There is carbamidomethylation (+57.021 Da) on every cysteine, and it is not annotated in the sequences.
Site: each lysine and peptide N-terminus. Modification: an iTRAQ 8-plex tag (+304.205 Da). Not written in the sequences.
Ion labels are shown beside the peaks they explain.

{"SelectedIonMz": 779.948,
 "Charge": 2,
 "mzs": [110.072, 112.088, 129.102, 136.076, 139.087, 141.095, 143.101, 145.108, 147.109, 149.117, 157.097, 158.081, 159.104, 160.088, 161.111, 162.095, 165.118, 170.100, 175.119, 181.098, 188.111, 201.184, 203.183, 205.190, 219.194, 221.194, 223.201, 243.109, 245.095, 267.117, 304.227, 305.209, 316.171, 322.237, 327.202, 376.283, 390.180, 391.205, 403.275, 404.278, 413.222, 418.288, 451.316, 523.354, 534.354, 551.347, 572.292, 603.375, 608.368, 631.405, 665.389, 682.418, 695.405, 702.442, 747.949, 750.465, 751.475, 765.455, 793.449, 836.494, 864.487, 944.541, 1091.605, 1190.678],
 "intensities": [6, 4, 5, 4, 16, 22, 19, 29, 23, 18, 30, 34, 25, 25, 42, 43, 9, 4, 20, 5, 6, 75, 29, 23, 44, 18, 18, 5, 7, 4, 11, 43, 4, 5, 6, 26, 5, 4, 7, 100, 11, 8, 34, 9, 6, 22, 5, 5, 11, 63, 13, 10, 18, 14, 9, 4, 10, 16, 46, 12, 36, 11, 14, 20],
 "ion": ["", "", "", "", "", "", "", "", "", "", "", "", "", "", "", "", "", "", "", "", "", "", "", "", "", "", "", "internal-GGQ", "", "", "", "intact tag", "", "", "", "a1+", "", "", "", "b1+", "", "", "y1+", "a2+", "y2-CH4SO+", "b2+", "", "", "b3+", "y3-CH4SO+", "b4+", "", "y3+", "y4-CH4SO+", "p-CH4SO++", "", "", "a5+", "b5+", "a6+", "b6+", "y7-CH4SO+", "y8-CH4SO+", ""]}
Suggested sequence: VFGGQAPM[Oxidation]K, probability 0.99
Formula: C56[13C]14H115N17[15N]2O18S
Calculated mass: 1557.8799 Da
Share of listed intensity explained: 41%
Protein: Glutathione reductase (PTTT1_LOCUS31322, A0A8J9SQ58)
Position in protein: 342-350
Organism: Phaeodactylum tricornutum
Observed mass: 1557.881 Da
Order not shown by the fragments: P7-M8

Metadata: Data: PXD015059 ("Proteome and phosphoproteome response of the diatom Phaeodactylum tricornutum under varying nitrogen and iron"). Sample: Phaeodactylum tricornutum. Recorded for this sample: material: cells. Proteolytic enzyme: trypsin. These spectra were measured on LTQ Orbitrap Velos.